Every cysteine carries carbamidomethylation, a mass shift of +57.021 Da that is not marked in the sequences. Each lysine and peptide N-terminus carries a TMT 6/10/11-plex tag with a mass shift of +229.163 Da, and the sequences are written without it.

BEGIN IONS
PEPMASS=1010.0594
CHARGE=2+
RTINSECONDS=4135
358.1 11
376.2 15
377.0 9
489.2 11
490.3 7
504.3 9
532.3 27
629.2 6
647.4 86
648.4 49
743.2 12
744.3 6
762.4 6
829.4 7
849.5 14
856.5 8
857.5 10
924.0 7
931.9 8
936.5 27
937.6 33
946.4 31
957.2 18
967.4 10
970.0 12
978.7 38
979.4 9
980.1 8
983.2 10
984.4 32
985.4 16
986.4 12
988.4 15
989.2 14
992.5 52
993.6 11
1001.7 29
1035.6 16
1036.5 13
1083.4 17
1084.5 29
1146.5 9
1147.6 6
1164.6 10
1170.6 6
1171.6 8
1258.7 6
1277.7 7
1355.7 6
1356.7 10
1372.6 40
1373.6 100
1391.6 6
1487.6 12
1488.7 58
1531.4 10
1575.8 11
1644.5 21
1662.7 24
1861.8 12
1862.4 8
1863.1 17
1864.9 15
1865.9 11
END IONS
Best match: QSSPNLQVSSDGTLK
Confidence in the match: 99%
PTMs: only the fixed ones | Calculated mass: 2018.1050 Da | Precursor error: -0.4 ppm | Explained intensity: 44% | Protein match: Protocadherin gamma-C5 (Pcdhgc5, Q91XW9) | Location: 744-758 | Neutral mass: 2018.104 Da | Residues the ladder does not order: G12-T13
Annotated peaks: [(1373.6, "y11-NH3"), (647.4, "y4"), (1372.6, "b11"), (984.4, "b7"), (936.5, "y7"), (532.3, "b3"), (1083.4, "b8"), (985.4, "b7 iso1"), (1035.6, "y8"), (376.2, "y1"), (849.5, "y6"), (1487.6, "y12"), (743.2, "b5"), (358.1, "b1"), (489.2, "y2"), (967.4, "b7-NH3"), (1146.5, "y9-NH3"), (504.3, "a3"), (856.5, "b6"), (1170.6, "b9"), (629.2, "b4"), (1147.6, "y9-NH3 iso1"), (1355.7, "b11-NH3"), (762.4, "y5"), (744.3, "b5 iso1"), (1258.7, "y10-H2O")]

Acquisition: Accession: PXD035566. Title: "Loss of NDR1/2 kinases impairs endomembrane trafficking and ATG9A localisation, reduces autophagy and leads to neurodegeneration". Origin (species): Mus musculus. Hippocampus lysis, trypsin digestion, TMT 10-plex labelling, pooling, C18 cleanup, sequential TiO2/Fe-NTA phosphoenrichment (flow-through for total proteome), high-pH reversed-phase fractionation; DDA on Orbitrap Eclipse with HCD MS2 or SPS MS3. Experimental condition: strain: C57BL/6J background; material: hippocampus; time: postnatal day 20; extract: total proteome (phospho-enrichment flow-through), high-pH reversed-phase fraction; tmt mix: 5 control and 5 Ndr1/2 double knockout hippocampi; fraction: high-pH fraction 4. The protease used was trypsin. Mass spectrometer: Orbitrap Eclipse. Fragmentation method: CID. Fragment masses are of low resolution, good to about 0.5 m/z.